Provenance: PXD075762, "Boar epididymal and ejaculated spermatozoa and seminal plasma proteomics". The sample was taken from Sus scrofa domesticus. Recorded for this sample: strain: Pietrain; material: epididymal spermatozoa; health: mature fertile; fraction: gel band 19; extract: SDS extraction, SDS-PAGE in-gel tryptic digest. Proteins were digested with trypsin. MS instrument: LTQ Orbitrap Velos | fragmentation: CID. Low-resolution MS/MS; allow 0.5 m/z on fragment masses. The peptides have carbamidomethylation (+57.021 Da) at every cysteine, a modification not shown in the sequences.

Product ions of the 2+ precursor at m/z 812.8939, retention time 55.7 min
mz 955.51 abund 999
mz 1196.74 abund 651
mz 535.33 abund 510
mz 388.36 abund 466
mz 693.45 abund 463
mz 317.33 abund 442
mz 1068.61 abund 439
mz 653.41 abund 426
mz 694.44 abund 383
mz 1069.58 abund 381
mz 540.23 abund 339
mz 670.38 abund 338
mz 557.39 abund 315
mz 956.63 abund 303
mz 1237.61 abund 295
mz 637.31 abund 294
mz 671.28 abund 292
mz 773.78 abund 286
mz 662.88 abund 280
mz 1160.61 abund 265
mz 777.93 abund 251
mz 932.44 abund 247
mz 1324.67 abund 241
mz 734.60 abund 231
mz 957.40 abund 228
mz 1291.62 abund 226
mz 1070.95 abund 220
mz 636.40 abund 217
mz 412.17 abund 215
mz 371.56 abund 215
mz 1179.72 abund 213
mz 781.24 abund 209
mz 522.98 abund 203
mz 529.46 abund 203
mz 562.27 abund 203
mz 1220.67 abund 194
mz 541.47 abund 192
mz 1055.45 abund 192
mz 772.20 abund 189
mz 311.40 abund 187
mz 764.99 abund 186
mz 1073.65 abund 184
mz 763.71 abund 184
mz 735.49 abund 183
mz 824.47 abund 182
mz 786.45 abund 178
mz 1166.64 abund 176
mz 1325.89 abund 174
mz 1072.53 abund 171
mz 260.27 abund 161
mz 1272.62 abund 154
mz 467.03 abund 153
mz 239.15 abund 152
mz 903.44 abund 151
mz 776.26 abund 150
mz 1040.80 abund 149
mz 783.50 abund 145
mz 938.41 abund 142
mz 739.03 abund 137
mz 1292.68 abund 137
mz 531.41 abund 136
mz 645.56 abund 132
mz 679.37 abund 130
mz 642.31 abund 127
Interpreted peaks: 260.27 is y2 | 317.33 is y3 | 388.36 is y4 | 535.33 is y5 | 636.40 is y6 | 693.45 is y7 | 955.51 is y9 | 1068.61 is y10 | 1196.74 is y11 | 1324.67 is y12 | 662.88 is y12++ | 557.39 is b4 | 670.38 is b5 | 932.44 is b7 | 1237.61 is b10 | 412.17 is b3-NH3 | 540.23 is b4-NH3 | 653.41 is b5-NH3 | 1072.53 is b9-H2O | 1291.62 is b11-NH3 | 642.31 is a5 | 956.63 is y9 isotope | 1292.68 is b11-NH3 isotope
What it could be: {"WNQQIM(ox)DGTFAGKI": 0.99}
Modified residues: oxidation on M6; Monoisotopic mass: 1623.7715 Da; Precursor error: +1.1 ppm; Backbone bonds with an ion: 10 of 13; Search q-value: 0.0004